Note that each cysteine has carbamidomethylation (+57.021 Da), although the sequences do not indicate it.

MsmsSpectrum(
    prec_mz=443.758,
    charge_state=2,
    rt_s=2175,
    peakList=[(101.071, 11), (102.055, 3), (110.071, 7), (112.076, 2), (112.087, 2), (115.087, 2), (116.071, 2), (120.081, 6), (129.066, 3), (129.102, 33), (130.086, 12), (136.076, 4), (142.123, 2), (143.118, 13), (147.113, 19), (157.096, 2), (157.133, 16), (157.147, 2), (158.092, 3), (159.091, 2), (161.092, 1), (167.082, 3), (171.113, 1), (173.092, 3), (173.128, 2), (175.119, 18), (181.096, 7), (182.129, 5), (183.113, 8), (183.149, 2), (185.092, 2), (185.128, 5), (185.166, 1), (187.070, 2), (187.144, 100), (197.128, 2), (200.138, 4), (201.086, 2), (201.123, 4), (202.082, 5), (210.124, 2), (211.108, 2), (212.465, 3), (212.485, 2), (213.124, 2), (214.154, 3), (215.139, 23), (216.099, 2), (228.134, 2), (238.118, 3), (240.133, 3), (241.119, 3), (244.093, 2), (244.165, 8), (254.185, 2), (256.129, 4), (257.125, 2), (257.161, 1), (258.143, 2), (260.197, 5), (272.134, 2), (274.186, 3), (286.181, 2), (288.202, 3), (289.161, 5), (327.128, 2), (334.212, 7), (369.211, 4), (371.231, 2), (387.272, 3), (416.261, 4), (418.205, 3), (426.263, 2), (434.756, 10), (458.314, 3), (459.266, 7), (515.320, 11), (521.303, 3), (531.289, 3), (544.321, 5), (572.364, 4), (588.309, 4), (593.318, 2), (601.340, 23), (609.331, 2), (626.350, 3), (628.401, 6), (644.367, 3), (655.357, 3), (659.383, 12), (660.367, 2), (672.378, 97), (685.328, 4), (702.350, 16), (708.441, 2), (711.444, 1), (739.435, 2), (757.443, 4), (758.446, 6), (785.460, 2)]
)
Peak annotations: 187.14 = a2 | 672.38 = y6 | 601.34 = y5 | 215.14 = b2 | 175.12 = y1 | 157.13 = internal-LA-CO | 101.07 = imm. Q | 434.76 = p-H2O^2+ | 185.13 = internal-LA | 544.32 = y4 | 416.26 = y3 | 288.20 = y2 | 158.09 = y1-NH3 | 655.36 = y6-NH3 | 129.07 = internal-AG | 197.13 = b2-H2O | 785.46 = y7 | 257.13 = internal-QQ | 112.09 = imm. R-NH3 | 286.18 = b3
Best candidate: TLAGQQIR
Confidence: 0.99
Formula: C37H67N13O12 | Cleavages seen: 7 of 7 | Protein's organism: Mus musculus | Neutral mass: 885.501 Da | Residues the ladder does not order: none
Apparently also in the isolation window: KELPSALK (2+, m/z 443.27): 147.11 = y1 | 258.14 = b2 | 260.20 = y2 | 371.23 = b3 | 515.32 = y5 | 626.35 = b6 | 628.40 = y6 | 739.44 = b7 | 757.44 = y7

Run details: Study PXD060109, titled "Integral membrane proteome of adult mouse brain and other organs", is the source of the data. Organism: Mus musculus. Experimental condition: genotype: wild type; material: lung; extract: integral membrane fraction (carbonate-extracted); time: adult. Protease for the digest: trypsin.